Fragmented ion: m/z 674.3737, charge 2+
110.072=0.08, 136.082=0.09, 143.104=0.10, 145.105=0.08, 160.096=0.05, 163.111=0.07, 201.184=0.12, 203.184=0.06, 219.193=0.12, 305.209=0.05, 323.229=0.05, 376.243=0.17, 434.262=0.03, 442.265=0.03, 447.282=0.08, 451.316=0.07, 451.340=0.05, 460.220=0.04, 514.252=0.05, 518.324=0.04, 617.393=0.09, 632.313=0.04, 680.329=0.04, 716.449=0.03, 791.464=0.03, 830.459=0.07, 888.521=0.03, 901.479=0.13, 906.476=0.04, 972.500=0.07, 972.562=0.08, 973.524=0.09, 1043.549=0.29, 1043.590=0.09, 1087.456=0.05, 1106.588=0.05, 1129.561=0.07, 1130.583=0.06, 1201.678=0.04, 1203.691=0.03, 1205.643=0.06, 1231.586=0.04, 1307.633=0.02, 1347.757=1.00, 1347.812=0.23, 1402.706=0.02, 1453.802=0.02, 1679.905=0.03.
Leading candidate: [iTRAQ8plex]-AAAVVTAGGGGGR
P(correct): 99%
Runners-up: n/a
Modifications: an iTRAQ 8-plex tag on the N-terminus | Formula: C49[13C]7H98N19[15N]O18 | Monoisotopic mass: 1346.7573 Da | Precursor mass error: -18.1 ppm | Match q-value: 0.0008 | Precursor neutral mass: 1346.733 Da | Order not shown by the fragments: T6-A7, G8-R13
Identified fragments: 305.209 [whole tag], 376.243 [b(1)], 447.282 [b(2)], 460.220 [y(6)], 518.324 [b(3)], 617.393 [b(4)], 632.313 [y(8)], 716.449 [b(5)], 830.459 [y(10)], 901.479 [y(11)], 972.500 [y(12)], 1347.757 [parent]

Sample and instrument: The biological material was derived from Arachis hypogaea. Sample details: run type: fraction series; material: shell; extract: high-pH reversed-phase peptide fraction; itraq channels: mixed treatment conditions. Digested with trypsin. The peptides were measured on TripleTOF 5600.